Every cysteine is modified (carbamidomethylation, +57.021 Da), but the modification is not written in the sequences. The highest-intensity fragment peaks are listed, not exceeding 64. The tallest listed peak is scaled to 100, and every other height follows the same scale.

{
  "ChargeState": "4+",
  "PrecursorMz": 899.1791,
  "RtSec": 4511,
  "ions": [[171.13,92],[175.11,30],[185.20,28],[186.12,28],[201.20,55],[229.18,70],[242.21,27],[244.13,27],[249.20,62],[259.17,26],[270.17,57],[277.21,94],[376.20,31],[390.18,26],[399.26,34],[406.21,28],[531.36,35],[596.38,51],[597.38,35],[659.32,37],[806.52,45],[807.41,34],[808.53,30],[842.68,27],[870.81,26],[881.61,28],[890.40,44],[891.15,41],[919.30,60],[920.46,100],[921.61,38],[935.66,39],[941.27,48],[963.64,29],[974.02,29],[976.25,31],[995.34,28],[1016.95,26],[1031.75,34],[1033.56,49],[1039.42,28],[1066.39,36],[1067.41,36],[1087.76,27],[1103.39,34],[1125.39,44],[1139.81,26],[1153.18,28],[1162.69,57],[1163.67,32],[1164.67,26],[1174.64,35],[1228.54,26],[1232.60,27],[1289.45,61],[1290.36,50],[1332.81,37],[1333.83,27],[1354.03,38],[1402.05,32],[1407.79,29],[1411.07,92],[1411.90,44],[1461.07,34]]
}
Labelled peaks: 175.11 = y1 +R | 531.36 = y4 +VQE | 659.32 = y5 +Q | 806.52 = y6 +F | 920.46 = y7 +N | 1033.56 = y8 +I | 1162.69 = y9 +E | 1332.81 = y11 +GI | 1031.75 = y16++ | 1289.45 = y21++ | 1354.03 = y22++ +E | 1411.07 = y23++ +N | 974.02 = y24+++ +V | 1016.95 = y25+++ +E | 171.13 = b2 +AV | 270.17 = b3 +V | 399.26 = b4 +E | 242.21 = a3 | 921.61 = y7 isotope | 1163.67 = y9 isotope | 1333.83 = y11 isotope
Best candidate: AVVEFEVNEDDVDAHWYKDGIEINFQVQER [high, 99%]
Modifications: none
Monoisotopic mass: 3592.6747 Da
Precursor mass error: +3.5 ppm
Share of listed intensity explained: 38%
Bonds covered: 17 of 29
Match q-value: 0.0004
Protein: Titin (TTN, Q8WZ42)
Location: 3164-3193
Neutral mass: 3592.687 Da
Stretches of unproven order: A1-V2, D10-A14, H15-D19, G20-I21, V27-E29

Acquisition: This one is from Homo sapiens. Sample conditions: material: skeletal muscle biopsy; clinical group: healthy (no neuromuscular disorder); extract: whole tissue protein lysate, tryptic digest. Proteins were cut into peptides with trypsin. Spectra from Orbitrap Fusion Lumos, fragmentation method HCD. Fragments were measured at unit resolution, so match them within 0.5 m/z.